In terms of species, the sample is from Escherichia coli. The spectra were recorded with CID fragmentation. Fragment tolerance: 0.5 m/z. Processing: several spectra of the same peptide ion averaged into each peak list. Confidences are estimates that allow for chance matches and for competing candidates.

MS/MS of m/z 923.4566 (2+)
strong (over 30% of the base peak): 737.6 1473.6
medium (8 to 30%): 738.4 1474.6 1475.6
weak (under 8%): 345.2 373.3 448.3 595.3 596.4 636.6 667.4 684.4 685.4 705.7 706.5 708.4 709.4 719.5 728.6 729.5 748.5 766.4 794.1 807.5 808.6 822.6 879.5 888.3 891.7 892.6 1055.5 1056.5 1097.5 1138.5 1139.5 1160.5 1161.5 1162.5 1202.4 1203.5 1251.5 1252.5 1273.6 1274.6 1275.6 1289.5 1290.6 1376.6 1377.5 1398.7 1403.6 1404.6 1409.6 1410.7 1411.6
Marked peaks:
345.2: a4
373.3: b4
448.3: y4
595.3: y5
596.4: y5 M+1
708.4: y6
709.4: y6 M+1
728.6: y13-H2O++
737.6: y13++
794.1: y14++
807.5: y7
808.6: y7 M+1
1055.5: y9
1056.5: y9 M+1
1289.5: y11
1290.6: y11 M+1
1473.6: y13
1474.6: y13 M+1
Putative peptide: AMGIPSSM(+15.99)FTVIFAMAR
Probability: 0.99
Chemical formula: C82H132N20O22S3
Monoisotopic mass: 1844.8987 Da
Matched intensity: 68%
Protein: Citrate synthase (gltA, P0ABH7)
Location: 372-388
Taxon: Escherichia coli
Order taken from the database: A1-G3, P5-S6, S7-M8, F9-T10, A14-R17